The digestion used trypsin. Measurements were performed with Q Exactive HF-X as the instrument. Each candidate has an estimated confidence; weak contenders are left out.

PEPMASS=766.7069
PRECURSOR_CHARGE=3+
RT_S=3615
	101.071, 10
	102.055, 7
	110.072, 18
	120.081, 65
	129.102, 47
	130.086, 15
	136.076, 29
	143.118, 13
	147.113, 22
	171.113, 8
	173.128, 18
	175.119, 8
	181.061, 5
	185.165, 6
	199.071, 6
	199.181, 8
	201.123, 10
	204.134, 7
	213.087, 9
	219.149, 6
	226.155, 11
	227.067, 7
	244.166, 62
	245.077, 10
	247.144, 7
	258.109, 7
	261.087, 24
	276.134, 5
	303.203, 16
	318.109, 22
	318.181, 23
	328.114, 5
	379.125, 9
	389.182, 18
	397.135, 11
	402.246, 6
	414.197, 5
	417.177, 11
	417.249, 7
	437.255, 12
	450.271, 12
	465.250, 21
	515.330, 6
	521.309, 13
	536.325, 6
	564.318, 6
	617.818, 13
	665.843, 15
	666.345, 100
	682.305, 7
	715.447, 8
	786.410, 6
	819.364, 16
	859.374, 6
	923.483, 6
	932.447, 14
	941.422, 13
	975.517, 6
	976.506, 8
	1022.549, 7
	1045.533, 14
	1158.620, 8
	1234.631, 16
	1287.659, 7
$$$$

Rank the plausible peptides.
{"EDTSFFGVQEIIIHDQYEK": "99%"}

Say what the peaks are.
immonium F = 120.08; y1-H2O = 129.10; immonium Y = 136.08; y1 = 147.11; immonium H = 110.07; y6 = 819.36; y1-NH3 = 130.09; y7 = 932.45; y8 = 1045.53; immonium Q = 101.07; b2 = 245.08; y9 = 1158.62; a1 = 102.06; b2-H2O = 227.07; y10 = 1287.66; y5 = 682.31; y13 2+ = 786.41; b3-H2O = 328.11; internal-GVQE = 414.20

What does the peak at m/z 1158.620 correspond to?
m/z 1158.620 is due to y9, that is, the last 9 residues (IIIHDQYEK), charge 1+.

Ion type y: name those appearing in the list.
y1, y5, y6, y7, y8, y9, y10 and y13.